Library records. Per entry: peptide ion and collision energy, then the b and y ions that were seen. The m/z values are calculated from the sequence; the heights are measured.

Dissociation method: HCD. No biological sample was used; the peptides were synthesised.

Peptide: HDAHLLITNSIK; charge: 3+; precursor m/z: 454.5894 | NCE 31
147.113  100 = y_1+
461.189  59 = b_4+
675.404  41 = y_6+
551.786  38 = b_10++
231.098  38 = b_4++
562.320  35 = y_5+
287.640  34 = b_5++
788.488  31 = y_7+
574.273  23 = b_5+
344.182  23 = b_6++
253.093  21 = b_2+
461.272  21 = y_4+
400.724  14 = b_7++
687.357  13 = b_6+
324.130  12 = b_3+
508.270  10 = b_9++
127.050  10 = b_2++
260.197  7 = y_2+
608.328  6 = b_11++
901.572  6 = y_8+
451.248  4 = b_8++
281.663  3 = y_5++
612.851  1 = y_11++
1102.564  1 = b_10+

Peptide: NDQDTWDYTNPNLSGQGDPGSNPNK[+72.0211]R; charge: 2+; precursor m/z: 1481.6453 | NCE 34
941.480  100 = y_8+
586.331  22 = y_4+
1709.820  12 = y_16+
1385.640  11 = y_13+
1298.608  10 = y_12+
700.374  6 = y_5+
1113.528  5 = y_10+
473.163  5 = b_4+
574.210  5 = b_5+
175.119  4 = y_1+
358.136  4 = b_3+
375.235  3 = y_2+
787.406  3 = y_6+
230.077  3 = b_2+
1924.911  3 = y_18+
1498.724  2 = y_14+
875.317  2 = b_7+
1823.863  2 = y_17+
844.427  2 = y_7+
1241.587  2 = y_11+
760.290  2 = b_6+
1056.507  2 = y_9+
489.278  1 = y_3+

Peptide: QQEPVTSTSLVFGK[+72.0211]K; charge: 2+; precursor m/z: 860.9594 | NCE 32
1335.752  100 = y_12+
1139.631  81 = y_10+
551.319  68 = y_4+
386.167  59 = b_3+
257.124  53 = b_2+
1038.583  49 = y_9+
147.113  37 = y_1+
347.229  33 = y_2+
404.250  33 = y_3+
650.387  31 = y_5+
951.551  29 = y_8+
1464.794  21 = y_13+
850.503  19 = y_7+
483.220  18 = b_4+
668.380  17 = y_12++
1238.699  15 = y_11+
763.471  14 = y_6+
1374.690  5 = b_13+
582.288  5 = b_5+
683.336  5 = b_6+
796.930  3 = y_14++
958.448  3 = b_9+
1170.600  2 = b_11+

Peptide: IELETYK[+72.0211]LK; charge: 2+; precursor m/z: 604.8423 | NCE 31
966.551  100 = y_7+
243.134  91 = b_2+
147.113  78 = y_1+
460.313  60 = y_3+
260.197  57 = y_2+
724.424  39 = y_5+
853.467  31 = y_6+
1095.593  10 = y_8+
623.376  8 = y_4+
356.218  7 = b_3+
485.261  1 = b_4+

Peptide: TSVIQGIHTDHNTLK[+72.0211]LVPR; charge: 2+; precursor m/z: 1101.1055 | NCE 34
1149.674  100 = y_9+
1365.749  100 = y_11+
272.172  97 = y_2+
1502.807  90 = y_12+
288.155  55 = b_3+
1264.701  54 = y_10+
751.907  54 = y_12++
1672.913  50 = y_14+
1012.615  40 = y_8+
175.119  32 = y_1+
401.239  29 = b_4+
586.320  29 = b_6+
1800.972  27 = y_15+
836.960  26 = y_14++
371.240  25 = y_3+
484.324  24 = y_4+
189.087  22 = b_2+
684.440  22 = y_5+
957.531  21 = y_16++
898.572  19 = y_7+
808.449  13 = y_13++
1052.537  11 = b_10+
937.510  10 = b_9+
1930.039  9 = b_17+
1303.639  9 = b_12+

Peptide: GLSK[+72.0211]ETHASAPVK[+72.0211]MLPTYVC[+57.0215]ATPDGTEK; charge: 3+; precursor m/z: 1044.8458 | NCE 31
725.880  100 = b_13++
646.304  66 = y_6+
1054.516  65 = b_10+
818.389  51 = y_8+
1250.638  41 = b_12+
791.401  30 = b_14++
847.943  27 = b_15++
747.352  19 = y_7+
1694.878  18 = b_15+
1028.525  15 = b_18++
171.113  14 = b_2+
147.113  12 = y_1+
549.251  11 = y_5+
258.145  11 = b_3+
1450.754  9 = b_13+
983.479  9 = b_9+
896.447  8 = b_8+
978.420  8 = y_9+
825.410  8 = b_7+
434.225  6 = y_4+
1581.794  4 = b_14+
625.822  3 = b_12++
275.129  3 = y_5++
377.203  3 = y_3+
620.779  2 = y_11++
688.351  2 = b_6+
1119.045  2 = y_20++
276.155  2 = y_2+

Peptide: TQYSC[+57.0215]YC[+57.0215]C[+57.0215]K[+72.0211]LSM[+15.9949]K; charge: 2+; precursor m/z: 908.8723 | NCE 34
230.114  100 = b_2+
381.180  31 = y_3+
393.177  12 = b_3+
147.113  9 = y_1+
294.148  9 = y_2+
494.264  8 = y_4+
694.380  7 = y_5+

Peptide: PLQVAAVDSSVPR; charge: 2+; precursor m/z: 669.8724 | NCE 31
339.203  100 = b_3+
901.474  76 = y_9+
1000.542  58 = y_10+
830.437  48 = y_8+
759.400  33 = y_7+
1128.601  32 = y_11+
272.172  32 = y_2+
211.144  30 = b_2+
660.331  29 = y_6+
545.304  27 = y_5+
175.119  24 = y_1+
438.271  23 = b_4+
1241.685  13 = y_12+
580.345  11 = b_6+
509.308  10 = b_5+
458.272  9 = y_4+
371.240  3 = y_3+
380.203  3 = y_7++
564.804  3 = y_11++
794.441  1 = b_8+
679.414  1 = b_7+

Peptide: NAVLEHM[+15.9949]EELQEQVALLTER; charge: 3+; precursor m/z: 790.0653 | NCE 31
702.414  100 = y_6+
801.483  54 = y_7+
631.377  53 = y_5+
518.293  47 = y_4+
285.156  45 = b_3+
1069.462  44 = b_9+
929.541  42 = y_8+
405.209  40 = y_3+
186.087  40 = b_2+
175.119  34 = y_1+
1182.546  32 = b_10+
1058.584  32 = y_9+
720.327  22 = b_12++
535.235  12 = b_9++
1186.643  12 = y_10+
940.419  9 = b_8+
591.777  8 = b_10++
664.341  8 = b_6+
304.162  8 = y_2+
655.806  7 = b_11++
1299.727  6 = y_11+
1310.604  6 = b_11+
784.357  6 = b_13++
398.240  6 = b_4+
833.891  4 = b_14++
811.377  4 = b_7+
985.978  3 = y_16++
1428.769  3 = y_12+
925.951  2 = b_16++
1092.054  2 = y_18++
982.493  2 = b_17++
1439.647  2 = b_12+
527.282  2 = b_5+
852.927  1 = y_14++
401.245  1 = y_7++
470.713  1 = b_8++
465.274  1 = y_8++

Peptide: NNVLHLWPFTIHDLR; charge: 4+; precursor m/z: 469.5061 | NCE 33
288.203  100 = y_2+
540.289  54 = y_4+
499.775  50 = y_8++
754.421  44 = y_6+
653.373  34 = y_5+
270.648  33 = y_4++
998.542  30 = y_8+
175.119  24 = y_1+
901.489  19 = y_7+
333.519  17 = y_8+++
403.230  15 = y_3+
451.248  13 = y_7++
377.714  11 = y_6++
229.093  10 = b_2+
578.305  8 = b_5+

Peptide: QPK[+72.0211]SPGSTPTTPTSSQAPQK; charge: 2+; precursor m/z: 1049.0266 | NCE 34
372.224  100 = y_3+
1242.632  42 = y_12+
943.484  41 = y_9+
226.119  31 = b_2+
1584.786  26 = y_16+
426.235  17 = b_3+
658.352  16 = y_6+

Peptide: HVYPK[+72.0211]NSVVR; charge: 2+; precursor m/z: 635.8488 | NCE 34
1034.563  100 = y_8+
871.500  55 = y_7+
237.135  41 = b_2+
1133.631  20 = y_9+
175.119  12 = y_1+
436.253  9 = y_7++
400.198  8 = b_3+
574.331  3 = y_5+
774.447  2 = y_6+
460.288  1 = y_4+
274.187  1 = y_2+

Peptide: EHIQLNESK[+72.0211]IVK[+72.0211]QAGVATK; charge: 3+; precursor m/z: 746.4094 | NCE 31
147.113  100 = y_1+
874.499  76 = y_8+
508.251  56 = b_4+
973.568  56 = y_9+
475.287  50 = y_5+
1264.653  50 = b_10+
864.421  46 = b_7+
621.336  40 = b_5+
380.193  38 = b_3+
576.288  36 = b_9++
248.160  31 = y_2+
546.325  28 = y_6+
674.383  27 = y_7+
267.109  27 = b_2+
319.198  26 = y_3+
1086.652  23 = y_10+
418.266  22 = y_4+
1363.722  19 = b_11+
1151.569  16 = b_9+
951.453  16 = b_8+
311.171  14 = b_5++
735.378  14 = b_6+
487.287  14 = y_9++
881.970  12 = b_14++
437.753  11 = y_8++
632.830  7 = b_10++
929.518  6 = y_16++
1616.885  5 = y_14+
1054.589  5 = y_18++